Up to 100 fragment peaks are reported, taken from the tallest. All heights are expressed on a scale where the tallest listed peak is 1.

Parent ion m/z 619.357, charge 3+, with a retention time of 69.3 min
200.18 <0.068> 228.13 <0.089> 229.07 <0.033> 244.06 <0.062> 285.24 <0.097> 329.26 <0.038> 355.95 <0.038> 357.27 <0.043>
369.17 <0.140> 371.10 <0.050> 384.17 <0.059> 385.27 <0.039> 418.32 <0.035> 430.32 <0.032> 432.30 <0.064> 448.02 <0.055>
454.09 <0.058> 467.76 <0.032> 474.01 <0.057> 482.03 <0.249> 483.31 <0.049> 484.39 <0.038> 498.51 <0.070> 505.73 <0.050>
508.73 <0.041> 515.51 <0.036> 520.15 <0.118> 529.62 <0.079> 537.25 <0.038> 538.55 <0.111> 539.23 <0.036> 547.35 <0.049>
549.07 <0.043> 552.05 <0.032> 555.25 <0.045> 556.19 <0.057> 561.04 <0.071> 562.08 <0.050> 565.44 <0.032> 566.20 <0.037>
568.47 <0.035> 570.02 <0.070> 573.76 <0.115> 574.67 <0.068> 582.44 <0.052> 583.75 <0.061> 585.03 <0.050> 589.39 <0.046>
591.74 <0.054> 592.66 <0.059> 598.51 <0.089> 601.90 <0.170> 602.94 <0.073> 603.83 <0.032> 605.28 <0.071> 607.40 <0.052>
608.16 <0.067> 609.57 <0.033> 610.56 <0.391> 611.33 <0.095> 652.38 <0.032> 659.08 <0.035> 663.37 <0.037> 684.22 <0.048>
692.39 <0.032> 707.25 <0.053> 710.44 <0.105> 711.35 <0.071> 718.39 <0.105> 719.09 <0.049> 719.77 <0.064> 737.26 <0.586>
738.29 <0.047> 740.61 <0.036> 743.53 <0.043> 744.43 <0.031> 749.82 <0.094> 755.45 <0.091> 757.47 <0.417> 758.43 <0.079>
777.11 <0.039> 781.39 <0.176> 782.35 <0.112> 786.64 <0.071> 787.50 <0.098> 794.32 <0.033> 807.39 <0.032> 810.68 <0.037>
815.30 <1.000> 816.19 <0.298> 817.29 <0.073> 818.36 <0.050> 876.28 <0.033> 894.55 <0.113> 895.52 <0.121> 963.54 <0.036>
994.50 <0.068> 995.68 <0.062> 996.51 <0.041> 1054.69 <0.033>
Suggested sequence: NLGVGLAHSLIAYEASLK
Confidence: 0.70
Close rivals: NLGVGIAHSIIAYEASLK (0.30)
The sequence fits with Ile and with Leu.
Precursor neutral mass: 1855.049 Da
Peak annotations for the leading candidate:
mz,ion
815.30,y16²⁺
737.26,y14²⁺
482.03,b10²⁺
781.39,y7
573.76,b12²⁺
894.55,y8
782.35,y7+i
538.55,b11²⁺
710.44,y6
285.24,b3
755.45,b15²⁺
228.13,b2
200.18,a2
547.35,y5
329.26,y3-H2O
418.32,y4
692.39,y6-H2O

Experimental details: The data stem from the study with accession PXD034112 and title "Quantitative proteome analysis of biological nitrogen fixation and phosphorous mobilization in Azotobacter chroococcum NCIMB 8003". Experimental condition: organism: Azotobacter chroococcum; strain: NCIMB 8003; material: cells. Enzyme: trypsin. Fragment spectra were generated by CID and measured on Orbitrap Fusion. Low-resolution MS/MS; allow 0.5 m/z on fragment masses.